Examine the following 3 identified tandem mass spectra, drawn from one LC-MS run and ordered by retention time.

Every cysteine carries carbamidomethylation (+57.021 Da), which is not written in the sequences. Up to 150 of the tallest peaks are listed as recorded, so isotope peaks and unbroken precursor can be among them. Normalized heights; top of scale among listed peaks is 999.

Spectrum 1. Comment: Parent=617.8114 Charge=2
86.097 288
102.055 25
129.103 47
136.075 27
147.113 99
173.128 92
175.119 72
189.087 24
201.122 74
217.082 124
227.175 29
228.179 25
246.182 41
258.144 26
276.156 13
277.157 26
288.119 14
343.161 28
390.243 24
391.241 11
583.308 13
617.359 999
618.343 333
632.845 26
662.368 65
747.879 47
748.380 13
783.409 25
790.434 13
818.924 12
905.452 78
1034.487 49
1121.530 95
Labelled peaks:
86.097  imm(L/I)
102.055  imm(E)
129.103  y1-H2O
147.113  y1
173.128  a2
189.087  ST internal
201.122  b2
217.082  SE internal
246.182  y2
662.368  y6
790.434  y7
905.452  y8
1034.487  y9
1121.530  y10
Match: LSEDQSTVEVK
Conf.: 99%
Precursor mass error: -0.5 ppm
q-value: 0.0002
Protein match: Paraquat-inducible protein B (PP_0599, Q88Q96)
Residues: 191-201
Protein's organism: Pseudomonas putida
Neutral mass: 1233.608 Da

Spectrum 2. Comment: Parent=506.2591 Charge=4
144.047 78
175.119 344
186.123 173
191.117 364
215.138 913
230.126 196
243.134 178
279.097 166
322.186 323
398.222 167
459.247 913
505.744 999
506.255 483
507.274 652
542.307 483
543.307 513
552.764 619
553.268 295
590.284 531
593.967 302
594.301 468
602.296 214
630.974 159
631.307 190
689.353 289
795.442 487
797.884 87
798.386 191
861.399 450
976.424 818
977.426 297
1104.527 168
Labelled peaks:
175.119  y1
186.123  GK internal
215.138  a2
230.126  y3(2+)
243.134  b2
279.097  DY internal
322.186  y2
459.247  y3
506.255  precursor(4+)
552.764  y9(2+)
553.268  y9(2+)+i
590.284  y4
593.967  y15(3+)
594.301  y15(3+)+i
602.296  y10(2+)
689.353  y5
797.884  y13(2+)
861.399  y7
976.424  y8
977.426  y8+i
1104.527  y9
Match: LEGKDYIVKDGDVMHFR
Conf.: 99%
Precursor mass error: +1.6 ppm
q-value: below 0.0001
Protein match: Ribosome-binding ATPase YchF (ychF, Q88PX9)
Residues: 347-363
Protein's organism: Pseudomonas putida
Neutral mass: 2021.007 Da

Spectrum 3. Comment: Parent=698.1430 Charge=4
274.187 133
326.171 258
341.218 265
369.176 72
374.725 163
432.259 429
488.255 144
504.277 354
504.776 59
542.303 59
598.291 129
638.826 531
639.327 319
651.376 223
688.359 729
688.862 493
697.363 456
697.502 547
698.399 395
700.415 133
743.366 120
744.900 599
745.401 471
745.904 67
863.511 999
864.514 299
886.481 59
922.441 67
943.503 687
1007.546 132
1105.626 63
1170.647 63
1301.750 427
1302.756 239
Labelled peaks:
326.171  PVE internal
369.176  PGDV internal
374.725  b6(2+)
432.259  y7(2+)
504.277  b8(2+)
504.776  b8(2+)+i
638.826  b11(2+)
639.327  b11(2+)+i
651.376  y11(2+)
688.359  b12(2+)
688.862  b12(2+)+i
744.900  b13(2+)
745.401  b13(2+)+i
745.904  b13(2+)+2i
863.511  y7
864.514  y7+i
1007.546  b8
1105.626  y9
1301.750  y11
1302.756  y11+i
Match: LRDILHMQPGDVIPVELPEHLVLR
Conf.: 90%
Precursor mass error: +0.3 ppm
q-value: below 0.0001
Protein match: Flagellar motor switch protein FliM (fliM, Q88EU5)
Residues: 270-293
Protein's organism: Pseudomonas putida
Neutral mass: 2788.543 Da

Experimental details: Sample source (organism): Pseudomonas putida KT2440. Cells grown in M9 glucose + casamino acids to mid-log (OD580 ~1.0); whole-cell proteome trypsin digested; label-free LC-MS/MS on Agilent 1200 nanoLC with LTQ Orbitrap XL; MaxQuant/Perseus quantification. Sample details: strain: PaW85 (KT2440 isogenic); material: whole cells; genotype: truA deletion; medium: M9 glucose + casamino acids; time: mid-log phase. Enzyme: trypsin. MS used: LTQ Orbitrap XL.